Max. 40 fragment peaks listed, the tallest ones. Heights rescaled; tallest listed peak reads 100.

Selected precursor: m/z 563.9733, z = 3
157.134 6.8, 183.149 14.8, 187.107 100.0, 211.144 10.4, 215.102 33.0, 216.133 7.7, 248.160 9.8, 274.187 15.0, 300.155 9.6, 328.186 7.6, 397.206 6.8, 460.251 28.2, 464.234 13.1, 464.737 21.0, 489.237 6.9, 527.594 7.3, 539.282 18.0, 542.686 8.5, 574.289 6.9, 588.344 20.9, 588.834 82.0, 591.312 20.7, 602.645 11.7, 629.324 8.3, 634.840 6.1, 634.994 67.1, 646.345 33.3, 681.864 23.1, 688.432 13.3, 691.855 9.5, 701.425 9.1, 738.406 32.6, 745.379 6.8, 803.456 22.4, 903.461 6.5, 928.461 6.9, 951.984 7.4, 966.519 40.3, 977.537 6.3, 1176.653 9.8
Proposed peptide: DVLADPIYN[+0.9840]NKVVTK [fairly high]
Mods: deamidation on N9; Mass error: -0.3 ppm; Share of listed intensity explained: 58%; Cleavages seen: 8 of 14; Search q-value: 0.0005; Precursor neutral mass: 1688.898 Da; Residues the ladder does not order: D1-V2, P6-I7, N10-V13, T14-K15
Peak assignments: internal-PI-CO (183.149); a2 (187.107); internal-PI (211.144); b2 (215.102); y2 (248.160); internal-LAD (300.155); b3 (328.186); internal-LADP (397.206); y10++ (588.834); y11++ (646.345); y12++ (681.864); y6 (688.432); y13++ (738.406); y7 (803.456); y8 (966.519); y10 (1176.653)

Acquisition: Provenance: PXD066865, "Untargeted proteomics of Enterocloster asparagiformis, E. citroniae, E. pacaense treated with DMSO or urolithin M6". The sample: material: cell lysate; treatment: vehicle (DMSO); time: 4 h. Protease for the digest: trypsin. Data were collected on Orbitrap Fusion.